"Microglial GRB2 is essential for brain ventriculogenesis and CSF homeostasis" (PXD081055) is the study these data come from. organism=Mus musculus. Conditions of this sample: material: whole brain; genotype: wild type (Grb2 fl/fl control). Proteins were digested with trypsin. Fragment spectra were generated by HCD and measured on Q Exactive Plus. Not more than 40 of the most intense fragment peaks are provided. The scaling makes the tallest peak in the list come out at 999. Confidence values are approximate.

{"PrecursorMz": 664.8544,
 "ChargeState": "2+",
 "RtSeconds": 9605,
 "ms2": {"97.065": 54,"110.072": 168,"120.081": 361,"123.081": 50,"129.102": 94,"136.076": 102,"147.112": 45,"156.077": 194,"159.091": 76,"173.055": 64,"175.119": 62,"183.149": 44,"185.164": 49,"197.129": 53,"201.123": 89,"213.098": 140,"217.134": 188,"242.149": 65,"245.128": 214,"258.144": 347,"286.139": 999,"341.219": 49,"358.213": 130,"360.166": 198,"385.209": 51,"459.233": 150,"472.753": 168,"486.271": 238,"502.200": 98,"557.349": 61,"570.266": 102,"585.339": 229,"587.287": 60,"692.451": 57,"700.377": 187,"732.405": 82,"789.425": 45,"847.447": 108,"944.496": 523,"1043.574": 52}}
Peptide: DGIVPFLQVFGH - high
Error: +1.3 ppm | Share of listed intensity explained: 85% | Backbone bonds with an ion: 10 of 11 | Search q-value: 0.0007 | Protein match: Solute carrier family 12 member 5 (Slc12a5, Q91V14) | Position in protein: 539-550 | Precursor neutral mass: 1327.694 Da | Cleavage: one end was not made by the enzyme
Fragment assignments:
ion	m/z
H immonium	110.072
F immonium	120.081
y1	156.077
b2	173.055
internal VP	197.129
y2	213.098
internal PF-CO	217.134
internal LQ	242.149
internal PF	245.128
a3	258.144
b3	286.139
internal LQV	341.219
internal PFL	358.213
y3	360.166
b4	385.209
y4	459.233
y8++	472.753
internal PFLQ	486.271
y5-NH3	570.266
internal PFLQV	585.339
y5	587.287
y6	700.377
internal PFLQVF	732.405
y7	847.447
y8	944.496
y9	1043.574